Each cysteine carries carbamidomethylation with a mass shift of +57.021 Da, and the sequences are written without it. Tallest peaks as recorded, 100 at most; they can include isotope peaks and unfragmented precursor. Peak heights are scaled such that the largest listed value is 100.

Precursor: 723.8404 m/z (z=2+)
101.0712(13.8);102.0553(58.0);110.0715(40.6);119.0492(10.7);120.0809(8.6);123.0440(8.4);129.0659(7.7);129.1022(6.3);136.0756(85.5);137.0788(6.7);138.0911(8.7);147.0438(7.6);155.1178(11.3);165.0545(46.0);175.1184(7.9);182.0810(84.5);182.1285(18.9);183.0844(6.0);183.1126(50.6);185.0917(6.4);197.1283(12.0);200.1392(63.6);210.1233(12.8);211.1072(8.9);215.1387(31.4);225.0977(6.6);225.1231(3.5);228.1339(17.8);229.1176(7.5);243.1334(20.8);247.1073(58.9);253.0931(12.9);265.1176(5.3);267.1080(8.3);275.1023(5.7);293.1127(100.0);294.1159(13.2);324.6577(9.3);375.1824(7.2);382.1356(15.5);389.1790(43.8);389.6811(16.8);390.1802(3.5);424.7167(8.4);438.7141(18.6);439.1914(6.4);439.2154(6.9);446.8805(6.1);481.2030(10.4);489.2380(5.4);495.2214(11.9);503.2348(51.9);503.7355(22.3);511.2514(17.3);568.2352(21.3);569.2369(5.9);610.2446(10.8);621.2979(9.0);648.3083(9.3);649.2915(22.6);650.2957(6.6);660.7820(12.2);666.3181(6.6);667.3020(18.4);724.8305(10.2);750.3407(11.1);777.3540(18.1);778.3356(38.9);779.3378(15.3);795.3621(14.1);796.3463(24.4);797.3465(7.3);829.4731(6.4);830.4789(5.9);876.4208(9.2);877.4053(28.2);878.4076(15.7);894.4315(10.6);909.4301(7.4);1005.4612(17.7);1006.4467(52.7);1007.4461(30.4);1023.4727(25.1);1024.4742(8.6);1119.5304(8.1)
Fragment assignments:
- y1+ +Y, 182.08
- b2+ +QV, 228.13
- b6+, 666.32
- b7+ +E, 795.36
- b8+ +V, 894.43
- b9+ +E, 1023.47
- y2-H2O+, 293.11
- b2-H2O+, 210.12
- b2-NH3+, 211.11
- b5-H2O+, 511.25
- b6-H2O+, 648.31
- b6-NH3+, 649.29
- b6-H2O++, 324.66
- b7-H2O+, 777.35
- b7-NH3+, 778.34
- b7-H2O++, 389.18
- b8-H2O+, 876.42
- b8-NH3+, 877.41
- b8-H2O++, 438.71
- b9-H2O+, 1005.46
- b9-NH3+, 1006.45
- b9-H2O++, 503.23
- b10-NH3+, 1119.53
- a1+, 101.07
- a2+, 200.14
- internal-EI-CO, 215.14
- internal-DH-CO, 225.10
- internal-EI-H2O, 225.12
- internal-EV, 229.12
- internal-EI, 243.13
- internal-DH, 253.09
- internal-HE, 267.11
- internal-DHE, 382.14
- internal-SVDH, 439.19
- internal-VDHE, 481.20
- internal-HEVE, 495.22
- immonium E, 102.06
- immonium H, 110.07
- immonium Y, 136.08
- immonium Y iso1, 137.08
- y1+ iso1, 183.08
- y2-H2O+ iso1, 294.12
- b7-H2O++ iso1, 389.68
- b7-H2O++ iso2, 390.18
- b8-H2O++ iso1, 439.22
- b9-H2O++ iso1, 503.74
- b6-NH3+ iso1, 650.30
- b7-NH3+ iso1, 779.34
- b8-NH3+ iso1, 878.41
- b9-NH3+ iso1, 1007.45
- b9+ iso1, 1024.47
Matches:
* QVSVDHEVEIEY | 0.99
Calculated monoisotopic mass: 1445.6674 Da
Precursor mass error: -0.8 ppm
Matched intensity: 72%
Bonds covered: 6 of 11
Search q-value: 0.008
Source protein: Fibrinogen gamma chain (Fgg, Q3UER8)
Measured neutral mass: 1445.666 Da

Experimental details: The sample was taken from Mus musculus. Sample details: strain: CD1; material: plasma; extract: heparin-bound fraction; health: normal pancreas. Peptides were produced with trypsin as the protease. Source instrument: Q Exactive.